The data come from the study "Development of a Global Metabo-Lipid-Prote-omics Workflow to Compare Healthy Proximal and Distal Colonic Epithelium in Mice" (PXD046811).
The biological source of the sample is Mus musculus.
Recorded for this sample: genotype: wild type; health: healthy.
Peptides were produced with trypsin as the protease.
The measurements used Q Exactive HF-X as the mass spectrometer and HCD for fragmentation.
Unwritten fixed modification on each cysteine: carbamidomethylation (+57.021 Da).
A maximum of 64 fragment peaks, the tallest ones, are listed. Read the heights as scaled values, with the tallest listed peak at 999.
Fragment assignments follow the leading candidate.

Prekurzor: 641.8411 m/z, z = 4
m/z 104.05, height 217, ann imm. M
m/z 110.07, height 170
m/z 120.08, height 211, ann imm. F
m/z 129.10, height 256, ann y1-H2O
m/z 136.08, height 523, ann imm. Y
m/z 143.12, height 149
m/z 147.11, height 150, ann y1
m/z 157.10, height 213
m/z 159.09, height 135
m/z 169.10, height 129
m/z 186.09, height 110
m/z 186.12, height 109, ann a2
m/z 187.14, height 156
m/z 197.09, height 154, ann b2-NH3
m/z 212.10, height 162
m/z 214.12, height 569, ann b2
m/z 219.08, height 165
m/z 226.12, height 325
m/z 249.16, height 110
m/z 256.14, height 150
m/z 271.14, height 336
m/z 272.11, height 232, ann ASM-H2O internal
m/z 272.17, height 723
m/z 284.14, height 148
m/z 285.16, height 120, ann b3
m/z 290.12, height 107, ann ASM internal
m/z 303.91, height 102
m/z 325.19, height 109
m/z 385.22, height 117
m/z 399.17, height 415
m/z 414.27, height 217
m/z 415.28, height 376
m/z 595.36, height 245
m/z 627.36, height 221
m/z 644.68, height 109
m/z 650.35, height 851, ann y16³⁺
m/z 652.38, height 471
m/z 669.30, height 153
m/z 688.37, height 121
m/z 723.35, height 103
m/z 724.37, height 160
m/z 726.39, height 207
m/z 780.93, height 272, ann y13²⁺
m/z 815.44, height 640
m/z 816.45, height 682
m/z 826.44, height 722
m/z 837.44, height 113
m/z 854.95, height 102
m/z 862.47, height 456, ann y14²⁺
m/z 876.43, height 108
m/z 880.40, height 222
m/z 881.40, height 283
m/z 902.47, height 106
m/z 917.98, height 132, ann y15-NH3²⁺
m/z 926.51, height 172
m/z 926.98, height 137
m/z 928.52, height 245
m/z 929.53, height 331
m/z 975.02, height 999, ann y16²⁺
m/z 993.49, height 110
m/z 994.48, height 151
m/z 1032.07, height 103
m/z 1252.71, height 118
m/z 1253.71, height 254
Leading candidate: VNASMLPQYIDRPVCFVGKLEK
Probability correct: 90%
Mods: only the fixed ones | Molecular formula: C115H186N30O32S2 | Calculated mass: 2563.3291 Da | Explained intensity: 33% | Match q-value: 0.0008 | From protein: Replication protein A 14 kDa subunit (Rpa3, Q9CQ71) | Position in protein: 12-33 | Precursor neutral mass: 2563.335 Da | Residues the ladder does not order: V1-N2, S4-L6, P7-Q8, I10-E21
Apparently also in the isolation window: VGNPWDPNILYGPLHTK (3+), giving b2 157.10, b3 271.14, y3 385.22, y5 595.36, y6 652.38, b6 669.30, y7 815.44, b8 880.40, y8 928.52, b9 993.49, y11 1252.71